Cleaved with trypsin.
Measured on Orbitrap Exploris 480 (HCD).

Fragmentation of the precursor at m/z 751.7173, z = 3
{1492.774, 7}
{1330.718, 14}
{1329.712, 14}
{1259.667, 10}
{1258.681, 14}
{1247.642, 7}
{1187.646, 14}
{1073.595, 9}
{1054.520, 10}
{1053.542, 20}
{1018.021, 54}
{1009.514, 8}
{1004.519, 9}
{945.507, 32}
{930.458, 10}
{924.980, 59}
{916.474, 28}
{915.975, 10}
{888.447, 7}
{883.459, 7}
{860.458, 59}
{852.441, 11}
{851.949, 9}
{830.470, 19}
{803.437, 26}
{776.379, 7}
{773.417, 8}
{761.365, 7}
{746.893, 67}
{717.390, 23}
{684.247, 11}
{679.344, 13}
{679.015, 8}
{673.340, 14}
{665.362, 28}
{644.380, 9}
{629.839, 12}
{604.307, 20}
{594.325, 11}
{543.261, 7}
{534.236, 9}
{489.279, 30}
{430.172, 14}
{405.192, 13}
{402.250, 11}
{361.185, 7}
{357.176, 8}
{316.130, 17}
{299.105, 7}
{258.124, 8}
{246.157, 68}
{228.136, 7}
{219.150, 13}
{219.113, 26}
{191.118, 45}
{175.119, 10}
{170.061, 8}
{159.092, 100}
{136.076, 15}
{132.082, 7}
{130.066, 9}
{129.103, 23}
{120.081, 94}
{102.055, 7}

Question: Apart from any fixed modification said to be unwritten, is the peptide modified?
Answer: No, there is none to report.

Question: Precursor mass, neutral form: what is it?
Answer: 2252.130 Da, i.e. (m/z − 1.00728) × 3.

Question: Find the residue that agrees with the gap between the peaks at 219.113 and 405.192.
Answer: The residue mass of tryptophan (W) is 186.079, which matches the gap of 186.079.

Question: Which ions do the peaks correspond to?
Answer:
* 175.119 = y1
* 246.157 = y2
* 361.185 = y3
* 489.279 = y4
* 604.307 = y5
* 717.390 = y6
* 830.470 = y7
* 945.507 = y8
* 1073.595 = y9
* 1187.646 = y10
* 594.325 = y10 2+
* 1258.681 = y11
* 629.839 = y11 2+
* 1329.712 = y12
* 665.362 = y12 2+
* 1492.774 = y13
* 746.893 = y13 2+
* 803.437 = y14 2+
* 860.458 = y15 2+
* 924.980 = y16 2+
* 1018.021 = y17 2+
* 679.015 = y17 3+
* 1053.542 = y18 2+
* 219.113 = b2
* 405.192 = b3
* 534.236 = b4
* 761.365 = b6
* 851.949 = y15-NH3 2+
* 915.975 = y16-H2O 2+
* 916.474 = y16-NH3 2+
* 1009.514 = y17-NH3 2+
* 191.118 = a2
* 228.136 = int. NL
* 258.124 = int. AW
* 316.130 = int. WE
* 357.176 = int. ENL
* 430.172 = int. WEN
* 543.261 = int. WENL
* 102.055 = imm. E
* 120.081 = imm. F
* 136.076 = imm. Y
* 159.092 = imm. W
* 679.344 = y17 3+ M+1
* 1330.718 = y12 M+1

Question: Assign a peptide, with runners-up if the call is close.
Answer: FAWENLYAANKDIIDKDAR (99%)